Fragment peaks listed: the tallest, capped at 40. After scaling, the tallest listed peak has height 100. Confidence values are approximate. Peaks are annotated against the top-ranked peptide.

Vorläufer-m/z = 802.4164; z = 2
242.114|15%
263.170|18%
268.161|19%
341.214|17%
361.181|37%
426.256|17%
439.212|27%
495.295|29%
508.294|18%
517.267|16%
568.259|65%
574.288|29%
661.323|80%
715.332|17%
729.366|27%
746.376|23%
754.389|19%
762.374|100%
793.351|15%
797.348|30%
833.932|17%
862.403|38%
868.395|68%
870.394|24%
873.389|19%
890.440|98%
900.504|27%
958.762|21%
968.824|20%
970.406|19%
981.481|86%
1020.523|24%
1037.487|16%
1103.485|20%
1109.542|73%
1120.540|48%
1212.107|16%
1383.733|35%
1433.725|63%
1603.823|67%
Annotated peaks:
508.294  y4
797.348  y6
868.395  y7
981.481  y8
1109.542  y9
1433.725  y12
268.161  b3
495.295  b5
1603.823  precursor
Sequence: IGPNIQLAEC(+57.02)YGLR
Probability: 0.99
Modified residues: carbamidomethylation on C10
Chemical formula: C70H114N20O21S
Theoretical neutral mass: 1602.8188 Da
Share of listed intensity explained: 32%
Bonds covered: 7 of 13
From protein: Protein-tyrosine kinase 2-beta (Ptk2b, Q9QVP9)
Residues: 80-93
Species: Mus musculus
Order not shown by the fragments: I1-G2, N4-I5, E9-C10, Y11-R14

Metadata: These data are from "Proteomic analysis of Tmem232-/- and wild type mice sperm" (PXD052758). Sample source (organism): Mus musculus. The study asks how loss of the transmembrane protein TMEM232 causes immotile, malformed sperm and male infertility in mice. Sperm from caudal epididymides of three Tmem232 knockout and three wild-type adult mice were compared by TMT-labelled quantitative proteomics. Digestion of the proteins employed trypsin. Acquisition was done on timsTOF Pro. Processing: isotope clusters collapsed and converted to charge 1; other peaks left as measured.